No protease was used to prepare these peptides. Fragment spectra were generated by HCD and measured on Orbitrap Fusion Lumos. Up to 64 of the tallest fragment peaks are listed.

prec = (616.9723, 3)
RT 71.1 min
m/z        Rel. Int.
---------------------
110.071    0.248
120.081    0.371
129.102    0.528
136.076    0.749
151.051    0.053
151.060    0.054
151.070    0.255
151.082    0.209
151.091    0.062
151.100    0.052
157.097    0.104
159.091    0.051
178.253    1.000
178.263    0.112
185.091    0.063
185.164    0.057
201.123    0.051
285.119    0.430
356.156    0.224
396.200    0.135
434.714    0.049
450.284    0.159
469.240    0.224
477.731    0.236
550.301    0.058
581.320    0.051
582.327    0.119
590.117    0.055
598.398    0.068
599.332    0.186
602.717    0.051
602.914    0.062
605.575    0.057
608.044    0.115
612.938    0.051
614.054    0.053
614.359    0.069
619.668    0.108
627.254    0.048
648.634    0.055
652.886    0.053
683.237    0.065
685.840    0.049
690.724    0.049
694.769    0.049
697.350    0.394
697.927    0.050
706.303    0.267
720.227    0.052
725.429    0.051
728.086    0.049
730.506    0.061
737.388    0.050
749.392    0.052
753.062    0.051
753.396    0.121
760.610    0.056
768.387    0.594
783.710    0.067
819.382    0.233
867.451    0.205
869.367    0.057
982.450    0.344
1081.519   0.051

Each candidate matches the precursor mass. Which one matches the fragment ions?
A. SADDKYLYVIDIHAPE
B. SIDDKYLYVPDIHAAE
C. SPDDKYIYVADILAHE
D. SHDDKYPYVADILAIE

Answer: C
For the b and y ions, the match counts are 0 for A, 1 for B, 12 for C and 0 for D.

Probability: 99%
Labelled peaks:
- immonium H, 110.071
- immonium Y, 136.076
- a2, 157.097
- b2, 185.091
- y2, 285.119
- y3, 356.156
- y4, 469.240
- y5, 582.327
- y6, 697.350
- b6, 706.303
- y7, 768.387
- b7, 819.382
- y8, 867.451
- b8, 982.450
- b9, 1081.519